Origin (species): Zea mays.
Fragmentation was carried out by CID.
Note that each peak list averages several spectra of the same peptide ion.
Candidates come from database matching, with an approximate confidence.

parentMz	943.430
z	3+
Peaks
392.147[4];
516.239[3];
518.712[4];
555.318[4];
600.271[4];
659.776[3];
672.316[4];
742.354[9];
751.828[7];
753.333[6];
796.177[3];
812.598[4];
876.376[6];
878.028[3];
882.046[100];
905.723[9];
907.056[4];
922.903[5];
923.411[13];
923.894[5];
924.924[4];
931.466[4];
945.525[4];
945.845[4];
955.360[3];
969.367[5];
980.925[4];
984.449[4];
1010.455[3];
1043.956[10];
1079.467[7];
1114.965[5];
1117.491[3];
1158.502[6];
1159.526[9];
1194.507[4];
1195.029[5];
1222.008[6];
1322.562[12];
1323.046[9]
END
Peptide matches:
  LAPC[Carbamidomethyl]ASAAQNPSSAPSN[Deamidated]GC[Carbamidomethyl]C[Carbamidomethyl]TAVHTIGK (90%)
Mods: carbamidomethylation on C4, deamidation on N17, carbamidomethylation on C19 and carbamidomethylation on C20 | Theoretical neutral mass: 2827.2687 Da | Share of listed intensity explained: 61%
Explained peaks:
mz,ion
882.046,y26^3
1322.562,y26^2
1043.956,y20^2
1323.046,y26^2 isotope
905.723,y27^3
742.354,b8
751.828,y14^2
1079.467,y21^2
1158.502,y23^2
922.903,y18^2
555.318,y5
600.271,b6
984.449,b10
659.776,y12^2